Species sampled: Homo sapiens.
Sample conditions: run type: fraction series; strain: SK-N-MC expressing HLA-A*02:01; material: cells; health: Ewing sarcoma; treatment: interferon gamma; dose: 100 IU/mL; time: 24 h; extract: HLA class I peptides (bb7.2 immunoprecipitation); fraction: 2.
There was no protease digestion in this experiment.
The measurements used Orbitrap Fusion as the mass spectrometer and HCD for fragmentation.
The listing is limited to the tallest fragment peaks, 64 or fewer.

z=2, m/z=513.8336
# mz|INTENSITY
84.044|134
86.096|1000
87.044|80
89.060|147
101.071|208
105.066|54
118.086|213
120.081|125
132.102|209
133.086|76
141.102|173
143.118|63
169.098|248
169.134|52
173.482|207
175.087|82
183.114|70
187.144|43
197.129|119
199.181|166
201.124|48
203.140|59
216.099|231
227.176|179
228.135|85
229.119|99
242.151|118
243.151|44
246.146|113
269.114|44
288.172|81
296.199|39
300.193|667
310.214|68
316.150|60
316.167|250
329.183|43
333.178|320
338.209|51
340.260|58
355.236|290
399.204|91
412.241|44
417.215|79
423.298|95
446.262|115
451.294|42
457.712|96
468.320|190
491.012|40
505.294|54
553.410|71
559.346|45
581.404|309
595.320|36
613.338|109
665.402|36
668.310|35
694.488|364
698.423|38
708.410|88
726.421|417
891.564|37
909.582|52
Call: LLQLLLSQV
Confidence: very strong, 99%
Matched intensity: 53% | Taxon: Homo sapiens | Precursor neutral mass: 1025.653 Da
Peak identities:
L/I immonium: 86.096
b6: 694.488
y3: 333.178
b5: 581.404
b3: 355.236
SQ internal: 216.099
y1: 118.086
Q immonium: 101.071
b4: 468.320
b2: 227.176
a2: 199.181
Q-NH3 immonium: 84.044
LQ internal: 242.151
y4: 446.262
y2: 246.146
y2-NH3: 229.119
y2-H2O: 228.135
a5: 553.410
LS-H2O internal: 183.114
y3-NH3: 316.150
LLL internal: 340.260
b8: 909.582
b3-NH3: 338.209
LS internal: 201.124
y5: 559.346
LSQ internal: 329.183
b4-NH3: 451.294
b8-H2O: 891.564